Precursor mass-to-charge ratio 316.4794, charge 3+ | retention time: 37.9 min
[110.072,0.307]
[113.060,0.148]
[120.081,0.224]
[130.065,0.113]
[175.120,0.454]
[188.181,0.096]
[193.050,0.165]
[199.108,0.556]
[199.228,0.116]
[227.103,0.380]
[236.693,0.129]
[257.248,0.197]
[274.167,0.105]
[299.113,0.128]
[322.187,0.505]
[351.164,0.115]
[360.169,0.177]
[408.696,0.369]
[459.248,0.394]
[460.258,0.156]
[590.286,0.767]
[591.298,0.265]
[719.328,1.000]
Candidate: MPEMHFR - 99%
Formula: C41H62N12O10S2
Mass error: +1.1 ppm
Matched intensity: 76%
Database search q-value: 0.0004
Protein match: Neuroblast differentiation-associated protein AHNAK (AHNAK, Q09666)
Protein positions: 1057-1063
Taxon: Homo sapiens
Residues the ladder does not order: none
Explained peaks:
- y5, 719.328
- y4, 590.286
- int(PE-CO), 199.108
- y2, 322.187
- y1, 175.120
- y3, 459.248
- int(PE), 227.103
- y6²⁺, 408.696
- immonium H, 110.072
- immonium F, 120.081
- y5²⁺, 360.169
- y5-H2O²⁺, 351.164

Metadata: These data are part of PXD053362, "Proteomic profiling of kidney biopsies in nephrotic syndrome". Derived from Homo sapiens. Conditions of this sample: material: laser-microdissected kidney biopsy tissue (FFPE); clinical group: idiopathic nephrotic syndrome. Peptides were produced with trypsin as the protease. The instrument in this experiment was Orbitrap Exploris 480; ions were fragmented by HCD.